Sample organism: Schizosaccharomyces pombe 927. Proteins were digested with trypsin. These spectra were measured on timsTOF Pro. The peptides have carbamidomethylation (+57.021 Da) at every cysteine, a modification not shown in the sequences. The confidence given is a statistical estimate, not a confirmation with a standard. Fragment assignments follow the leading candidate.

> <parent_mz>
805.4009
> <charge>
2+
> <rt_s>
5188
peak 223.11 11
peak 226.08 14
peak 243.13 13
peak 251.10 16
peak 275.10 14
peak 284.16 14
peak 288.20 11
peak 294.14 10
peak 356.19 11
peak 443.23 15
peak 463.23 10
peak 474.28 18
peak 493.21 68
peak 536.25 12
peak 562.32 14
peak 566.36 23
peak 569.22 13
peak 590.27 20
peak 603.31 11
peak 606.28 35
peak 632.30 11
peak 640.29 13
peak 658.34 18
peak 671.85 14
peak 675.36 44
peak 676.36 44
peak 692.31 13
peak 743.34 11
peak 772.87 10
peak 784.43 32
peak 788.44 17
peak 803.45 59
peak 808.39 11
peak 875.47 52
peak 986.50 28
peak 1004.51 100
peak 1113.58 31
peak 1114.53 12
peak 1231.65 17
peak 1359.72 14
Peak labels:
  288.20 y2
  474.28 y3
  675.36 y5
  788.44 y6
  875.47 y7
  1004.51 y8
  1231.65 y10
  1359.72 y11
  251.10 b2
  493.21 b4
  606.28 b5
  658.34 y5-17
  986.50 y8-18
  671.85 y11-17^2
  223.11 a2
Candidates:
1. SYQNLESINSWLR | 0.99
Mods: none
Formula: C71H108N20O23
Error: -1.5 ppm
Share of listed intensity explained: 51%
Bond coverage: 9 of 12
From protein: Inactive metallocarboxypeptidase ecm14 (ecm14, O74818)
Protein positions: 182-194
Organism: Schizosaccharomyces pombe
Residues the ladder does not order: S1-Y2, N9-S10, L12-R13